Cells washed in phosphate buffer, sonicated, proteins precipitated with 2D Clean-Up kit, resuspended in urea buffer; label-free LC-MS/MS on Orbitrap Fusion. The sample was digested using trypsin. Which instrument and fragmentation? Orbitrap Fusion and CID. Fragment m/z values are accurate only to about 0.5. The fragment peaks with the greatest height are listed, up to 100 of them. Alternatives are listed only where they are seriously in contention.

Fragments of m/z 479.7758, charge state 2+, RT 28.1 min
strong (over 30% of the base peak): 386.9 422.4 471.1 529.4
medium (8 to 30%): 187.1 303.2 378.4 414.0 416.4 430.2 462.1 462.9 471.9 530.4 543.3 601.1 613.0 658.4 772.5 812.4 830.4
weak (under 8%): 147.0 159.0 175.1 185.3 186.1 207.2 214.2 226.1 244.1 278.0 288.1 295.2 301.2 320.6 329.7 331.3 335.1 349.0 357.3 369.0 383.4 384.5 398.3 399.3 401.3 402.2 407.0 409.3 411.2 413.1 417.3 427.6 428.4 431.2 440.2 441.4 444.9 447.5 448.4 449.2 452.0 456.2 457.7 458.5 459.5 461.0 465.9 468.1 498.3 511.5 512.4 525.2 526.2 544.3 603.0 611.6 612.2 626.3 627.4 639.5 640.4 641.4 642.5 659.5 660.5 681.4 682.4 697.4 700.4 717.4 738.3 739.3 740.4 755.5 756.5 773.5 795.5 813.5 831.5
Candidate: DANELLRK
Conf.: very strong
Could also be: none
Modifications: none
Precursor error: +13.2 ppm
Bonds covered: 7 of 7
Measured neutral mass: 957.537 Da
Order taken from the database: none
Ions assigned:
* 147.0 = y1
* 159.0 = a2
* 187.1 = b2
* 301.2 = b3
* 303.2 = y2
* 386.9 = y6(2+)
* 413.1 = b4-17
* 416.4 = y3
* 417.3 = y3 13C
* 422.4 = y7(2+)
* 430.2 = b4
* 431.2 = b4 13C
* 471.1 = precursor-18(2+)
* 525.2 = b5-18
* 526.2 = b5-17
* 529.4 = y4
* 530.4 = y4 13C
* 543.3 = b5
* 544.3 = b5 13C
* 640.4 = y5-18
* 658.4 = y5
* 659.5 = y5 13C
* 772.5 = y6
* 773.5 = y6 13C
* 795.5 = b7-17
* 812.4 = b7
* 813.5 = b7 13C